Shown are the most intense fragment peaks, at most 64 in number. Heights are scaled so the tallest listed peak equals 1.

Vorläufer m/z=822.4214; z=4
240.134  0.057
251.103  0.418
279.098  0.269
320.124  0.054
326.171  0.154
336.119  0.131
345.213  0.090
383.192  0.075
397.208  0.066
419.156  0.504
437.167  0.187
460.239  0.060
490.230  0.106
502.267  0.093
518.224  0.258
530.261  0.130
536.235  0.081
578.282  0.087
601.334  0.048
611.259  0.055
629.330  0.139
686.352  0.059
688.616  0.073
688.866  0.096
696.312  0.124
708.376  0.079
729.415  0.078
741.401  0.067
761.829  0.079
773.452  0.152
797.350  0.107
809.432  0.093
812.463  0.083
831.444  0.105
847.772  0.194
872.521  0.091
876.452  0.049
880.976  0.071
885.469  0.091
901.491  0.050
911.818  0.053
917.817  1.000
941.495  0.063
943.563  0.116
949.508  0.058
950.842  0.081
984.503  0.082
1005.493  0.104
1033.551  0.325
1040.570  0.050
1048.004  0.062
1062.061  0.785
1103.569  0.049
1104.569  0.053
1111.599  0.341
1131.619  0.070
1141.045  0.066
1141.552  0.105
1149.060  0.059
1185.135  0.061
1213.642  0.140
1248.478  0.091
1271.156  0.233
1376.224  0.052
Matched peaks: 251.103 -> a2; 279.098 -> b2; 320.124 -> int(DGF); 326.171 -> int(PID); 336.119 -> b3; 383.192 -> int(PIDG); 419.156 -> b4-H2O; 437.167 -> b4; 518.224 -> b5-H2O; 530.261 -> int(PIDGF); 536.235 -> b5; 629.330 -> int(PIDGFV); 708.376 -> y19 3+; 741.401 -> y20 3+; 809.432 -> y22 3+; 831.444 -> y14 2+; 847.772 -> y23 3+; 880.976 -> y15 2+; 885.469 -> y24 3+; 917.817 -> y25 3+; 949.508 -> y16 2+; 950.842 -> y26 3+; 1033.551 -> y18 2+; 1062.061 -> y19 2+; 1111.599 -> y20 2+; 1185.135 -> y21 2+; 1213.642 -> y22 2+; 1271.156 -> y23 2+; 1376.224 -> y25 2+
Proposed peptide: DYGTVPIDGFVGPAHVSIVIGTRPYEHFSR, 90%
Modified residues: none
Calculated monoisotopic mass: 3285.6571 Da
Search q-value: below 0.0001
Protein match: Hydrogenase maturation factor HypD (hypD, P31903)
Protein positions: 189-218
Precursor neutral mass: 3285.656 Da

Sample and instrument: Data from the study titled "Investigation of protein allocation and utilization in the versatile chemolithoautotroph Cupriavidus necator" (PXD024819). Origin (species): Cupriavidus necator H16. Sample conditions: strain: H16 (DSM 428); genome: GCA_000009285.2; material: whole cells; setting: chemostat steady state; medium: minimal medium, ammonium limitation (fructose carbon source); dilution rate: 0.20 per hour. Proteins were cut into peptides with trypsin. Mass spectrometer: Q Exactive HF. Fragmentation method: HCD.